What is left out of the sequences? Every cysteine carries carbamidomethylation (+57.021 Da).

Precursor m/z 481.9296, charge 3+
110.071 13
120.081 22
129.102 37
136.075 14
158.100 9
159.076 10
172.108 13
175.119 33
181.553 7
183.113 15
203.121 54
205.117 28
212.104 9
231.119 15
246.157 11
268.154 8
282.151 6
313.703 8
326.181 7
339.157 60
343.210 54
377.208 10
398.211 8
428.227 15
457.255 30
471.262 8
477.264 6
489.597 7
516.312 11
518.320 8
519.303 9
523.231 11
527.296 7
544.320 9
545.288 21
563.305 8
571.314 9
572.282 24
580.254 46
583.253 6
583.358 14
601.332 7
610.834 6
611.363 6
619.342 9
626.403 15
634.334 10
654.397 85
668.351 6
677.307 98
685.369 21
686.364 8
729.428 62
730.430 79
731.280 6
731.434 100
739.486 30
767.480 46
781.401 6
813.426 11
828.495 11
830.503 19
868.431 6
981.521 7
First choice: ALRELALPGCTSR (0.99)
Mods: only the fixed ones
Chemical formula: C60H106N20O19S
Theoretical neutral mass: 1442.7664 Da
Share of listed intensity explained: 32%
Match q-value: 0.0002
Protein match: Uncharacterized protein C15orf39 (C15orf39, Q6ZRI6)
Taxon: Homo sapiens
Neutral mass: 1442.767 Da
Fragment ions: 175.12 [y1], 523.23 [y4], 580.25 [y5], 677.31 [y6], 339.16 [y6++], 583.36 [b5], 654.40 [b6], 767.48 [b7], 626.40 [a6], 739.49 [a7]

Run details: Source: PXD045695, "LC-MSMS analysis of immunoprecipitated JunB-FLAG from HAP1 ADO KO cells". Derived from Homo sapiens. Conditions of this sample: strain: HAP1; material: cells; genotype: ADO knockout, transfected with JUNB-FLAG plasmid; health: chronic myelogenous leukemia derived cell line; treatment: non-targeting control siRNA; dose: 25 nM siRNA; medium: IMDM; extract: JUNB-FLAG immunoprecipitation (Flag-Trap), Arg-C digest. The measurements used Orbitrap Eclipse as the mass spectrometer and HCD for fragmentation.